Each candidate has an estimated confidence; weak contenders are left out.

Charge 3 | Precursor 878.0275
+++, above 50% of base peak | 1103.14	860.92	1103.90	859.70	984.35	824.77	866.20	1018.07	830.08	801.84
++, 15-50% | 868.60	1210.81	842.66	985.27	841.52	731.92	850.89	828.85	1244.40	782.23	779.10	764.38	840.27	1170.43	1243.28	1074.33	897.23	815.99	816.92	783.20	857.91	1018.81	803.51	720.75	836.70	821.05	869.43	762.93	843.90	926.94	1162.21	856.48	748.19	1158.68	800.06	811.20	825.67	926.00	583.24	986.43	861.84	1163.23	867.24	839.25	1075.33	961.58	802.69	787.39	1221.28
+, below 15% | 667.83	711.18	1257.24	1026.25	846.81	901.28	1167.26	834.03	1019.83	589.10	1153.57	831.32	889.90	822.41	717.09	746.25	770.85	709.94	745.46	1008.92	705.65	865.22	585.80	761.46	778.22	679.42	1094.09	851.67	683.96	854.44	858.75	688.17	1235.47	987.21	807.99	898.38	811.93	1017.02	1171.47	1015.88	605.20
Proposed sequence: DPSQGLYC(+57.02)HSDDSWSDAQC(+57.02)IYK
Chance of being right: 99%
Share of listed intensity explained: 29%
Bonds covered: 12 of 21
Observed mass: 2631.061 Da
Residues the ladder does not order: D1-P2, S3-Q4, Y7-C8, H9-D12, C19-K22
Fragment annotation:
583.24  y4+
711.18  y5+ +Q
782.23  y6+ +A
897.23  y7+ +D
984.35  y8+ +S
1170.43  y9+ +W
856.48  y14++
1018.07  y16++ +YC(+57.02)
1074.33  y17++ +L
1103.14  y18++ +G
1210.81  y20++ +SQ
688.17  b12++
731.92  b13++ +S
824.77  b14++ +W
868.60  b15++ +S
926.00  b16++ +D
961.58  b17++ +A
898.38  y7+ M+1
985.27  y8+ M+1
1171.47  y9+ M+1

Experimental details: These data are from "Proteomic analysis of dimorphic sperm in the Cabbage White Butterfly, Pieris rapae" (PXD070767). The sample under study is from Pieris rapae rapae. Recorded for this sample: health: wild-caught adult male. The digest was prepared with trypsin. Spectra were recorded on Orbitrap Fusion Lumos using CID fragmentation. MS2 resolution: low (0.5 m/z tolerance).